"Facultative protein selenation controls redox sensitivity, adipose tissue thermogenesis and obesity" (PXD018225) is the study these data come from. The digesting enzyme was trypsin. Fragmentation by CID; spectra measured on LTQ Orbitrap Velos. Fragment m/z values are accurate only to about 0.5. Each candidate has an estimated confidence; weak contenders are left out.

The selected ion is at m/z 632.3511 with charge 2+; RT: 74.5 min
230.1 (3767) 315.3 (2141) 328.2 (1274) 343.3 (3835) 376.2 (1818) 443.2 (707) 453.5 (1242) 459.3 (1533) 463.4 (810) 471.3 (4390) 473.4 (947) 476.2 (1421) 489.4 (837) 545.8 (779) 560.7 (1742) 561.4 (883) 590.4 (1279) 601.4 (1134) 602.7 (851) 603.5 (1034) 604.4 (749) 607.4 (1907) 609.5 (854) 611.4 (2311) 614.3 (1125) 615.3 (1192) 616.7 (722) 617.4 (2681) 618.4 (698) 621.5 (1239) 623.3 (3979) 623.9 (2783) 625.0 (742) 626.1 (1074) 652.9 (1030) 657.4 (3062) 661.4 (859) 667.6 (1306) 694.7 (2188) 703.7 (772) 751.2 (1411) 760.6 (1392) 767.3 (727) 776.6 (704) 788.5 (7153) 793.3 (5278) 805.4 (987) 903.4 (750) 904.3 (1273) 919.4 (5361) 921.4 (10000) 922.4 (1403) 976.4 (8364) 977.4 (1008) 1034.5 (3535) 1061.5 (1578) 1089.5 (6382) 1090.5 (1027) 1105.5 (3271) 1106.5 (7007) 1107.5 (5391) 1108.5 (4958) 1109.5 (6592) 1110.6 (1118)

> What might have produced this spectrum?
  [+229.1629]-LQWMMGLR (99%)

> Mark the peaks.
a1 315.3
y3-NH3 328.2
b1 343.3
a2 443.2
b2 471.3
y4 476.2
y5 607.4
parent-H2O(2+) 623.3
b3 657.4
b4 788.5
y6 793.3
y7-H2O 903.4
b5 919.4
y7 921.4
y7 M+1 922.4
b6 976.4
b6 M+1 977.4
a7 1061.5
b7 1089.5
b7 M+1 1090.5

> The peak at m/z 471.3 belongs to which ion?
Assignment for m/z 471.3: b2, i.e. the first 2 residues (LQ), charge 1+.

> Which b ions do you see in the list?
b1, b2, b3, b4, b5, b6 and b7.

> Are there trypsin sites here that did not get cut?
No missed sites.